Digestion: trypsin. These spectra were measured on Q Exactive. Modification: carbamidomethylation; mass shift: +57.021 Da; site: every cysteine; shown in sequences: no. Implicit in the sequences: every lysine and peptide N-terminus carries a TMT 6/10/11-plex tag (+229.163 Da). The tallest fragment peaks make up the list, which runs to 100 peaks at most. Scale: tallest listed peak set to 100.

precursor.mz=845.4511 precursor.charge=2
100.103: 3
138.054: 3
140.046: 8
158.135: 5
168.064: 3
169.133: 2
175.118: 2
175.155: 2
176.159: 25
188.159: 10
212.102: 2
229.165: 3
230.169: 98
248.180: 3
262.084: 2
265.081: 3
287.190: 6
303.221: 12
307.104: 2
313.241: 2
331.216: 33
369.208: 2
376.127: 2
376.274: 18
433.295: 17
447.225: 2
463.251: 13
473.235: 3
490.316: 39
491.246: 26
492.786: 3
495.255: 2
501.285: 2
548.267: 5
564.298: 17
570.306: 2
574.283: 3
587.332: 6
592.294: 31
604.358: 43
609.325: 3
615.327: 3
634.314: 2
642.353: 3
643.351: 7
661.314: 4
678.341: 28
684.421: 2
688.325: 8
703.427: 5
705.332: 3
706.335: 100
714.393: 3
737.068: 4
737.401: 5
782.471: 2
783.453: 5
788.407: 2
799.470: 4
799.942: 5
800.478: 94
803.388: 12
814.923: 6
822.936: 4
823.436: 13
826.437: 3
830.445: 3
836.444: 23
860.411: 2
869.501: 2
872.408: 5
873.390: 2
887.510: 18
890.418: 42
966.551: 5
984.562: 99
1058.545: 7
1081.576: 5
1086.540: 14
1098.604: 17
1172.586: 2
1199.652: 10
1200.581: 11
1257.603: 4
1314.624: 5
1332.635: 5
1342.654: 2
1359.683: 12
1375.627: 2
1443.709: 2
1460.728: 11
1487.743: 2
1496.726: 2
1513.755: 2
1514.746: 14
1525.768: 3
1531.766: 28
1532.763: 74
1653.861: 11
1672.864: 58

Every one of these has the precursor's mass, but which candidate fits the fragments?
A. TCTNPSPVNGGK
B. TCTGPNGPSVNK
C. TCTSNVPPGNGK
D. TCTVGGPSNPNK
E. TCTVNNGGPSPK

It's A: TCTNPSPVNGGK.

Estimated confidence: 0.99
What each peak is: 212.102 -> int NP; 230.169 -> tag ion; 262.084 -> int CT; 303.221 -> a1+; 331.216 -> b1+; 376.127 -> int CTN; 376.274 -> y1+; 433.295 -> y2+; 463.251 -> a2+; 473.235 -> b2-H2O+; 490.316 -> y3+; 491.246 -> b2+; 492.786 -> y8++; 495.255 -> int PSPVN; 564.298 -> a3+; 574.283 -> b3-H2O+; 587.332 -> y4-NH3+; 592.294 -> b3+; 604.358 -> y4+; 678.341 -> a4+; 688.325 -> b4-H2O+; 703.427 -> y5+; 706.335 -> b4+; 783.453 -> y6-NH3+; 800.478 -> y6+; 803.388 -> b5+; 836.444 -> precursor-H2O++; 869.501 -> y7-H2O+; 872.408 -> b6-H2O+; 873.390 -> b6-NH3+; 887.510 -> y7+; 890.418 -> b6+; 966.551 -> y8-H2O+; 984.562 -> y8+; 1058.545 -> a8+; 1081.576 -> y9-NH3+; 1086.540 -> b8+; 1098.604 -> y9+; 1172.586 -> a9+; 1199.652 -> y10+; 1200.581 -> b9+; 1257.603 -> b10+; 1314.624 -> b11+; 1342.654 -> y11-NH3+; 1359.683 -> y11+